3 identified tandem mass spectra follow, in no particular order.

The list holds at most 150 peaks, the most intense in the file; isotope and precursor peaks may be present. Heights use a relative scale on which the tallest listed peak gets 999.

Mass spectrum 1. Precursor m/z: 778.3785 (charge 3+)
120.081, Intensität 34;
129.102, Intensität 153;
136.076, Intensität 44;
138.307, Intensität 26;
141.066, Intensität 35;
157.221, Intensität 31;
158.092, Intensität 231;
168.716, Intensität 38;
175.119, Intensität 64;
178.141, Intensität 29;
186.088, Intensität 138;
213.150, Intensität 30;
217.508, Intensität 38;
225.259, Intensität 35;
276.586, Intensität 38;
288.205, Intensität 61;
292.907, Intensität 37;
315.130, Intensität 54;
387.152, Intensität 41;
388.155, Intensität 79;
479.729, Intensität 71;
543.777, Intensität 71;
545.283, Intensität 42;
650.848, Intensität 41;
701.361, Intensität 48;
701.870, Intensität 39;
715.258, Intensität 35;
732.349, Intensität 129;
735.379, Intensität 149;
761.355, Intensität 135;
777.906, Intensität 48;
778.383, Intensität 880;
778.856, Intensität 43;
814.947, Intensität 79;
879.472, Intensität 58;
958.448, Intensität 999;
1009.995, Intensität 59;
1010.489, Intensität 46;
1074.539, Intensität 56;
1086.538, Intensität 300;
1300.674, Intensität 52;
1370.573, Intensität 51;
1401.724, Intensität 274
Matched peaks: {"958.45": "y8", "1086.54": "y9", "1401.72": "y12", "158.09": "a2", "186.09": "b2", "732.35": "y6", "543.78": "y9^2+", "479.73": "y8^2+", "175.12": "y1", "288.21": "y2", "1010.00": "y17^2+", "1074.54": "y18^2+", "315.13": "b3", "1300.67": "y11", "701.36": "y12^2+", "1010.49": "y17^2+ isotope", "650.85": "y11^2+"}
Hits:
#1 NAEDM(ox)ELLTTIKPEGEEEIR (90%)
Theoretical neutral mass: 2332.1104 Da | Share of listed intensity explained: 55% | Cleavages seen: 9 of 19 | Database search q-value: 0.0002

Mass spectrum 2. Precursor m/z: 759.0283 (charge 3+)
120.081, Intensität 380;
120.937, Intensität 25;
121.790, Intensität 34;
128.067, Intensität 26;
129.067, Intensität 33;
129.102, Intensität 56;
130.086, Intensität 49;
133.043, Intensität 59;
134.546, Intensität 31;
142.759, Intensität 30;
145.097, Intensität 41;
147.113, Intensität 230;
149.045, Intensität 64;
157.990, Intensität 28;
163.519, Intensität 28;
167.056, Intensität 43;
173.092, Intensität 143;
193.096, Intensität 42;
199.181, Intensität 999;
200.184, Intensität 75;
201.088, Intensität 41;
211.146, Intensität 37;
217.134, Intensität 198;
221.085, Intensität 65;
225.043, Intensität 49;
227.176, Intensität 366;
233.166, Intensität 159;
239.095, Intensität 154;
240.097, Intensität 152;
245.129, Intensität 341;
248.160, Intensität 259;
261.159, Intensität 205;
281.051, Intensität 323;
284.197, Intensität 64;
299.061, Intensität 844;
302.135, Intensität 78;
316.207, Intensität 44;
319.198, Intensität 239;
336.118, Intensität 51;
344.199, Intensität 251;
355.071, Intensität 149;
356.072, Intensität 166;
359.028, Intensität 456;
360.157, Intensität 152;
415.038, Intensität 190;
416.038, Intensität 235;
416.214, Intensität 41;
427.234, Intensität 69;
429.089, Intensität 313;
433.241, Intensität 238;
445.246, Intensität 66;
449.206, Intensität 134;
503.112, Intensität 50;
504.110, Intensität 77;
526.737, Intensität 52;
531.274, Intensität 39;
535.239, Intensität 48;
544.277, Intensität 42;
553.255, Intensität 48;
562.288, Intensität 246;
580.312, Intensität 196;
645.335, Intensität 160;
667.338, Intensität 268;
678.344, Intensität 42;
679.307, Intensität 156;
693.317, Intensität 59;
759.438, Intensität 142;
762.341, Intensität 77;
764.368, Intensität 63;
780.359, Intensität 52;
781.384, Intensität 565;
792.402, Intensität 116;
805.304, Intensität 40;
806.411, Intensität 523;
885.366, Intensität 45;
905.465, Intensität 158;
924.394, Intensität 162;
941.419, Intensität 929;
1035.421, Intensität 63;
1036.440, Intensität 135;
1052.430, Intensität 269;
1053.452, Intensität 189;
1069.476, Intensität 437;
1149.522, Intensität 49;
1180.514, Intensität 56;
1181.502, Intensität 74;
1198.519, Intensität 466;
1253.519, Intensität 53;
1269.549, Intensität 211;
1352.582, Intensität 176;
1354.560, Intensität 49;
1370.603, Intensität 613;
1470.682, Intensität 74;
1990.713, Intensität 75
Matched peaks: {"199.18": "a2", "941.42": "y8", "1370.60": "y12", "781.38": "y7", "806.41": "b7", "1198.52": "y10", "1069.48": "y9", "120.08": "imm F", "227.18": "b2", "245.13": "internal-PF", "667.34": "y6", "248.16": "y2", "344.20": "internal-PFV", "562.29": "b5", "319.20": "y3", "433.24": "y4", "147.11": "y1", "1269.55": "y11", "217.13": "internal-PF-CO", "580.31": "y5", "1352.58": "y12-H2O", "924.39": "y8-NH3", "360.16": "internal-DPF", "173.09": "internal-TA", "449.21": "internal-IGYD", "302.14": "internal-TAE", "200.18": "a2 isotope", "1181.50": "y10-NH3", "445.25": "internal-PFVT", "284.20": "b3", "133.04": "imm C(cam)", "1180.51": "y10-H2O", "129.10": "y1-H2O", "336.12": "internal-GYD", "130.09": "y1-NH3", "535.24": "y9^2+", "544.28": "b5-H2O", "145.10": "internal-TA-CO", "416.21": "y4-NH3", "201.09": "internal-AE"}
Hits:
#1 IIGYDPFVTAEQC(cam)NSFNATK (99%)
Theoretical neutral mass: 2274.0627 Da | Share of listed intensity explained: 60% | Cleavages seen: 16 of 19 | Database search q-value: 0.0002 | Protein: D-3-phosphoglycerate dehydrogenase (LOC113496177, A0A7E5VS83) | Organism: Trichoplusia ni

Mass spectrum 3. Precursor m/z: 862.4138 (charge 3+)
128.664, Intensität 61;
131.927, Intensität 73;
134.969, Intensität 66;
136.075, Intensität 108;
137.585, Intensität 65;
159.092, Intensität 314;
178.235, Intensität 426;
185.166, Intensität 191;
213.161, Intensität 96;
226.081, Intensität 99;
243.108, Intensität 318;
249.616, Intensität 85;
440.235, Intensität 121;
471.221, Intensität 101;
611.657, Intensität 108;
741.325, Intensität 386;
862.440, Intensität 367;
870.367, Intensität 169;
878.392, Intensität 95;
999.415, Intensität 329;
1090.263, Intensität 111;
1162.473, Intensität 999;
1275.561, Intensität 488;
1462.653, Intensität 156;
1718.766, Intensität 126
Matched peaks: {"1162.47": "y9", "1275.56": "y10", "741.33": "y6", "999.42": "y8", "243.11": "internal-NQ", "159.09": "imm W", "185.17": "a2", "870.37": "y7", "1718.77": "y13", "440.24": "y3", "136.08": "imm Y", "471.22": "internal-NQLD", "213.16": "b2"}
Hits:
#1 LVNQLDALEQWLYEEGEDQHR (90%)
Theoretical neutral mass: 2584.2194 Da | Share of listed intensity explained: 69% | Cleavages seen: 8 of 20 | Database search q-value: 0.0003 | Protein: 97 kDa heat shock protein isoform X1 (LOC113508321, A0A7E5X348) | Organism: Trichoplusia ni

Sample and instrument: Species listed for the study: Spodoptera frugiperda and Trichoplusia ni. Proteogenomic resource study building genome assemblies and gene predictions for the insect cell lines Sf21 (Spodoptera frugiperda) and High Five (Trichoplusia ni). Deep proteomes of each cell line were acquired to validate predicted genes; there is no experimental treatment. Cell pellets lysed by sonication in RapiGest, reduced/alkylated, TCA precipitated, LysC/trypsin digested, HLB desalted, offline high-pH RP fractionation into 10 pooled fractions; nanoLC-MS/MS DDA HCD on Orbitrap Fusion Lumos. The proteins had been digested by trypsin. Charge deconvolution was applied to those fragments whose charge was readable.